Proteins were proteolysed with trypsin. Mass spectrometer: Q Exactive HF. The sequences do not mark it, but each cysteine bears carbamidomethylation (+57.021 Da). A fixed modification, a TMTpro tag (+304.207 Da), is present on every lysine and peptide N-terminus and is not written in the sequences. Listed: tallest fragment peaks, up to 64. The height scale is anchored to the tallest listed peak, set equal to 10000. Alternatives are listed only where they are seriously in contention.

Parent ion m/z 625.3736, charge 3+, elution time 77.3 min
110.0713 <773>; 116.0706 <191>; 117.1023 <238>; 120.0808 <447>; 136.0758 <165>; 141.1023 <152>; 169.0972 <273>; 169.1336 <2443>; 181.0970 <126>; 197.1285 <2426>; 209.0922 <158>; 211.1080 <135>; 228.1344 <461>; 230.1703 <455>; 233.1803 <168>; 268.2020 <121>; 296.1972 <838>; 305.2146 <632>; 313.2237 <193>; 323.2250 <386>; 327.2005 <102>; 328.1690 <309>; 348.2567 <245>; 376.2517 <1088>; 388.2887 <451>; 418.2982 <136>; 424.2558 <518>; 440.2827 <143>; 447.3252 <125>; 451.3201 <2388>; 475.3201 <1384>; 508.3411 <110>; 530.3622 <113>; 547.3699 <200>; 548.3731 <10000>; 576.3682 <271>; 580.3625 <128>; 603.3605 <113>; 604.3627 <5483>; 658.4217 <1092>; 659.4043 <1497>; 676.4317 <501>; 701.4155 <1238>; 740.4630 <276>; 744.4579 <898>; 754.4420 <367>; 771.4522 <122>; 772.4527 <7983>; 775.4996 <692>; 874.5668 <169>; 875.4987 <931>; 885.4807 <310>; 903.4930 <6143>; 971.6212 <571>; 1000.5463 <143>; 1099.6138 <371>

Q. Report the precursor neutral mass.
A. From (m/z − 1.00728) × 3 we get 1873.099 Da.

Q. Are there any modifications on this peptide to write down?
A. Nope.

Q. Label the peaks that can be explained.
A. 141.1023 (int. PA-CO), 169.0972 (int. PA), 169.1336 (int. PV-CO), 197.1285 (int. PV), 228.1344 (int. VQ), 296.1972 (int. PVV), 305.2146 (cleaved tag), 327.2005 (int. VVQ), 328.1690 (int. MPV), 348.2567 (a1), 376.2517 (b1), 424.2558 (y9(3+)), 447.3252 (a2), 451.3201 (y1), 475.3201 (b2), 530.3622 (y2-H2O), 548.3731 (y2), 576.3682 (a3), 604.3627 (b3), 658.4217 (y3-H2O), 659.4043 (y3-NH3), 676.4317 (y3), 701.4155 (b4), 744.4579 (a5), 754.4420 (b5-H2O), 772.4527 (b5), 775.4996 (y4), 874.5668 (y5), 875.4987 (a6), 885.4807 (b6-H2O), 903.4930 (b6), 971.6212 (y6), 1000.5463 (b7), 1099.6138 (b8)

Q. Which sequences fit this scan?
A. AVEPAMPVVQPK (prob. 99%)